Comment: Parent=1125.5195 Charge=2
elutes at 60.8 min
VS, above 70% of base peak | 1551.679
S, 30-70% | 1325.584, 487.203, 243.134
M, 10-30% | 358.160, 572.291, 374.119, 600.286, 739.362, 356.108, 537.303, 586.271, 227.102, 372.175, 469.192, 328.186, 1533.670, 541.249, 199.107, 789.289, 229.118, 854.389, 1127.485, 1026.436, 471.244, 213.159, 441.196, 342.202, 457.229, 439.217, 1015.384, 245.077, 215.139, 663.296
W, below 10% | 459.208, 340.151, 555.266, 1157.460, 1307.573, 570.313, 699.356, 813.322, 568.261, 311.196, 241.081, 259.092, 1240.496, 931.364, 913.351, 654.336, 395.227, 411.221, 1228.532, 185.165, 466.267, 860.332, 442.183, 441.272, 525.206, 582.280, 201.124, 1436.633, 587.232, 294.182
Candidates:
1. LEEDLVPEPTTGDDSDAATFK - 99%
Modifications: none
Calculated monoisotopic mass: 2249.0223 Da
Mass error: +0.9 ppm
Share of listed intensity explained: 77%
Cleavages seen: 15 of 20
Protein match: Alpha-adducin (ADD1, P35611)
Protein's organism: Homo sapiens
Order taken from the database: L1-E2, P7-E8, G12-D13, S15-D16, F20-K21
Peak annotations: 185.165 int. LV-CO, 199.107 int. PT, 201.124 int. DL-CO, 213.159 int. LV, 215.139 a2, 227.102 int. PE, 229.118 int. DL, 241.081 int. EE-H2O, 243.134 b2, 245.077 int. ED, 259.092 int. EE, 294.182 y2, 328.186 int. DLV, 340.151 int. EDL-H2O, 356.108 int. EED-H2O, 358.160 int. EDL, 372.175 b3, 374.119 int. EED, 395.227 y3, 457.229 int. EDLV, 459.208 a4, 466.267 y4, 469.192 b4-H2O, 487.203 b4, 537.303 y5, 572.291 a5, 582.280 b5-H2O, 587.232 int. PTTGDD, 600.286 b5, 663.296 y13++, 699.356 b6, 739.362 y7, 854.389 y8, 1026.436 y10, 1127.485 y11, 1228.532 y12, 1307.573 y13-H2O, 1325.584 y13, 1533.670 y15-H2O, 1551.679 y15

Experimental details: organism=Homo sapiens. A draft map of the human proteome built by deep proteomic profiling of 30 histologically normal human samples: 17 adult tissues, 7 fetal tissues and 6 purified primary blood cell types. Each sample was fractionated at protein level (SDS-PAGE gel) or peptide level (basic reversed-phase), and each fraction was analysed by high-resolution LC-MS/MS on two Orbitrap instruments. Recorded for this sample: clinical group: histologically normal; time: adult; material: frontal cortex; extract: basic reversed-phase peptide fractionation; method: basic reversed-phase fractionation, LTQ Orbitrap Elite; fraction: 16. The sample was digested using trypsin. Frag. method: HCD.